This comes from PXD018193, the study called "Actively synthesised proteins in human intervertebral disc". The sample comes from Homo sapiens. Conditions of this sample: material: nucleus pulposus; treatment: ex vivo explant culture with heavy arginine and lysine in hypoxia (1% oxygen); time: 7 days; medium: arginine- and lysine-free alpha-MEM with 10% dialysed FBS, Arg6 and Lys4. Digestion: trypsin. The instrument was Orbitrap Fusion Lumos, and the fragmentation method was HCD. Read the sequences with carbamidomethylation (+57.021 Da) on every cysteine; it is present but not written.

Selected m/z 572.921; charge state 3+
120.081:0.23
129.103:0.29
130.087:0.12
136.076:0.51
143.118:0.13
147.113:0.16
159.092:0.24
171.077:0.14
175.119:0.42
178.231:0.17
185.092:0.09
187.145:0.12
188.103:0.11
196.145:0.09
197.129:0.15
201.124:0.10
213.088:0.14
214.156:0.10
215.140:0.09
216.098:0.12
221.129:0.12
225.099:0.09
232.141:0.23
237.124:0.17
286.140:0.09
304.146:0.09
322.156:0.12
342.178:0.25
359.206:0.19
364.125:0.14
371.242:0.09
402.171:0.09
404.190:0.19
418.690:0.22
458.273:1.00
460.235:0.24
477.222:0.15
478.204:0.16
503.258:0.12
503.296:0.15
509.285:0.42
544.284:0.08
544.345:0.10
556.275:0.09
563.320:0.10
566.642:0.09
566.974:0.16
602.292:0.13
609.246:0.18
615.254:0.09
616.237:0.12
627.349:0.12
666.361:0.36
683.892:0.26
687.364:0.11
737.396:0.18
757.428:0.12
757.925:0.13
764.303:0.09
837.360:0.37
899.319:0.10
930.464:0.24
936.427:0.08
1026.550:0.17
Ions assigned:
- Imm-F, 120.081
- b7-H2O++, 418.690
- b8++, 477.222
- b4-NH3+, 478.204
- b5-NH3+, 609.246
- y5-H2O+, 615.254
- y5-NH3+, 616.237
- y6+, 764.303
- b7-NH3+, 837.360
- b8-NH3+, 936.427
Proposed peptide: QQTHMLDVMQDHFS, probability 60%
Observed mass: 1715.741 Da